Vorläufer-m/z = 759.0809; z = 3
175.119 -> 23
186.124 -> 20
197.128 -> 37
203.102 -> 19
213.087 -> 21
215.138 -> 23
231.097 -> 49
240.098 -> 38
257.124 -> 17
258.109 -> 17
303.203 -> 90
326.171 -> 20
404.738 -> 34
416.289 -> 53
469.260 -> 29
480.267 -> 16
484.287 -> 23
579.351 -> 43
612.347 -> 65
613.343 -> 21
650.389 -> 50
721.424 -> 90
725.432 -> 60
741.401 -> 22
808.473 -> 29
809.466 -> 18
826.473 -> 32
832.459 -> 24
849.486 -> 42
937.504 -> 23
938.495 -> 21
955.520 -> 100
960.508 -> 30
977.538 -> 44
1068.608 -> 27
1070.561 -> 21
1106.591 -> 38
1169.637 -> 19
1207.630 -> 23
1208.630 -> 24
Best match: K(cam)LNAQLTELTEQQAAYIGVK
Confidence: moderate, 80%
Alternatives: (cam)-KLNAQLTELTEQQAAYIGVK (very low, 10%)
From protein: Adenosylhomocysteinase (ahcY, Q1LS20)
Matched peaks for the leading candidate:
- 303.203: y3
- 416.289: y4
- 579.351: y5
- 650.389: y6
- 721.424: y7
- 849.486: y8
- 977.538: y9
- 1106.591: y10
- 1207.630: y11
- 832.459: y15++
- 484.287: b4
- 612.347: b5
- 725.432: b6
- 826.473: b7
- 955.520: b8
- 1068.608: b9
- 1169.637: b10
- 960.508: y9-NH3
- 808.473: b7-H2O
- 404.738: b7-H2O++
- 937.504: b8-H2O
- 938.495: b8-NH3
- 469.260: b8-H2O++
- 197.128: int LT-H2O
- 203.102: int TE-CO
- 213.087: int TE-H2O
- 215.138: int LT
- 231.097: int TE
- 240.098: int EQ-H2O
- 257.124: int QQ
- 258.109: int EQ
- 1208.630: y11 isotope

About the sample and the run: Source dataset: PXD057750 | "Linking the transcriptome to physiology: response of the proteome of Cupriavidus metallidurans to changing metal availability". Sample source (organism): Cupriavidus metallidurans CH34. Sample details: medium: Tris-buffered mineral salt medium with sodium gluconate. The sample was digested using trypsin. Fragmentation was carried out by HCD, with Orbitrap Exploris 480 as the instrument.